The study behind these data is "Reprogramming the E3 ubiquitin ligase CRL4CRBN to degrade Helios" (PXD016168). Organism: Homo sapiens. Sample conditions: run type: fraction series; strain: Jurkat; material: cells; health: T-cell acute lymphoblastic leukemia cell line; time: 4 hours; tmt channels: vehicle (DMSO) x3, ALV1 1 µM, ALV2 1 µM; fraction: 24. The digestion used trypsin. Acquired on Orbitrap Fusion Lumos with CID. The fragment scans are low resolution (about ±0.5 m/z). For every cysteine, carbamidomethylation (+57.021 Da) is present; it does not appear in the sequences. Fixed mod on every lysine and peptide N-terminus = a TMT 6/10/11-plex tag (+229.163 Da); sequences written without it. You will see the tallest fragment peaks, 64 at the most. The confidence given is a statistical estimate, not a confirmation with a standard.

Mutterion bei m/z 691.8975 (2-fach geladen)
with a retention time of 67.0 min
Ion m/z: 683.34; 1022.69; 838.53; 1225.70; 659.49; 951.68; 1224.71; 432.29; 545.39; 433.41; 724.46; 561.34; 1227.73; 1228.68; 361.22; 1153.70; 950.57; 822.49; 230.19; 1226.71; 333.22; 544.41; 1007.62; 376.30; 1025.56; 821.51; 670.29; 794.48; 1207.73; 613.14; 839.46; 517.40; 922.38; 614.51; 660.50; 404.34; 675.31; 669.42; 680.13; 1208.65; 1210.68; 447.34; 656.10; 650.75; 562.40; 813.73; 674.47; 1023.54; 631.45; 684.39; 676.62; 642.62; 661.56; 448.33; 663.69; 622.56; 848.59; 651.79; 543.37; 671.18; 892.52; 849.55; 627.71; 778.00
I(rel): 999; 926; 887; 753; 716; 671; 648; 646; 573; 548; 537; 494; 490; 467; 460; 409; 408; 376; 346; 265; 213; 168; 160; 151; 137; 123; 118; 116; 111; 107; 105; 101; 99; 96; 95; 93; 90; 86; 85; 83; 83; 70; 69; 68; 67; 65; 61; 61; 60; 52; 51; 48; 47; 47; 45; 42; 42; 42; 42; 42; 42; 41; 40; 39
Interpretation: MALNYQGK
Est. probability: 99%
PTMs: only the fixed ones
Elemental formula: C56[13C]8H105N13[15N]2O16S
Monoisotopic mass: 1381.7794 Da
Backbone bonds with an ion: 7 of 7
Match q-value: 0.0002
Source protein: Phospholipid-transporting ATPase IG (ATP11C, Q8NB49)
Neutral mass: 1381.780 Da
Peak labels: 1022.69 y7, 838.53 y5, 659.49 b4, 951.68 y6, 432.29 b2, 545.39 b3, 724.46 y4, 561.34 y3, 361.22 b1, 950.57 b6, 822.49 b5, 333.22 a1, 544.41 y3-NH3, 1007.62 b7, 376.30 y1, 821.51 y5-NH3, 794.48 a5, 839.46 y5+i, 517.40 a3, 660.50 b4+i, 404.34 a2, 562.40 y3+i, 1023.54 y7+i, 631.45 a4, 543.37 y3-H2O